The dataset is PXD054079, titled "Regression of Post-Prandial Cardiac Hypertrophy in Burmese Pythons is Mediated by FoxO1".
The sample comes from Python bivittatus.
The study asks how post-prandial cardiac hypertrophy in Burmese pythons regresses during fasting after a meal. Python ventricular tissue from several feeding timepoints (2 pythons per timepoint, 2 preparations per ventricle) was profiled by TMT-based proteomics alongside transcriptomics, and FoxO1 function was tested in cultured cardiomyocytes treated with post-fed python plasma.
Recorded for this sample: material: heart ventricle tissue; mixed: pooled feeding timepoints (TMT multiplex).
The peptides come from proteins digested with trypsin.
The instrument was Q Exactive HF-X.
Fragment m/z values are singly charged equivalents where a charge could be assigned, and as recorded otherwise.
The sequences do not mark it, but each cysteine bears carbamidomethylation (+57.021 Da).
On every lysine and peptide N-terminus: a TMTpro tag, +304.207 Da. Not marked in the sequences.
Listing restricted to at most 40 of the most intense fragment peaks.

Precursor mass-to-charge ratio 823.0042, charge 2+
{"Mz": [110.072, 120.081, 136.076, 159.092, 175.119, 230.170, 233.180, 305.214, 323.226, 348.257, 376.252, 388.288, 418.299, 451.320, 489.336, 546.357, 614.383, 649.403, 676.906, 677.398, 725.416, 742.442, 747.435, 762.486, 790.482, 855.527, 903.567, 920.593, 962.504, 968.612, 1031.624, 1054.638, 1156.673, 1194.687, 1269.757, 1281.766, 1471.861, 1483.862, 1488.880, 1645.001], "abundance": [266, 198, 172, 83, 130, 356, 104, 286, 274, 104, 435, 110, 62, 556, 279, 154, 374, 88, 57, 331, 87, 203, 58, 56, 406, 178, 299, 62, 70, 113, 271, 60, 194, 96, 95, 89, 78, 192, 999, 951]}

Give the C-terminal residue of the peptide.
K, that is, lysine.

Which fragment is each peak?
Y immonium: 136.08
intact tag: 305.21
a1: 348.26
b1: 376.25
y1: 451.32
b2: 489.34
b3: 546.36
y2: 614.38
a4: 649.40
b4: 677.40
y3-NH3: 725.42
y3: 742.44
a5: 762.49
b5: 790.48
y4: 855.53
b6: 903.57
y5: 968.61
b7: 1031.62
y7: 1156.67
b8: 1194.69
y8: 1269.76
precursor: 1645.00

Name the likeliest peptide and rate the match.
AIGMLLQYK
Conf.: 0.99

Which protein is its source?
Zinc finger FYVE domain-containing protein 21 isoform X1 (ZFYVE21, A0A9F2QW36), residues 197 to 205.

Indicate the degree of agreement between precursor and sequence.
Taking 823.0038 as the calculated m/z, the error equals +0.5 ppm.

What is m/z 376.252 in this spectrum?
The peak at m/z 376.252 belongs to b1, i.e. the first residue (A), charge 1+.

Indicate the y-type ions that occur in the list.
y1, y2, y3, y4, y5, y7 and y8.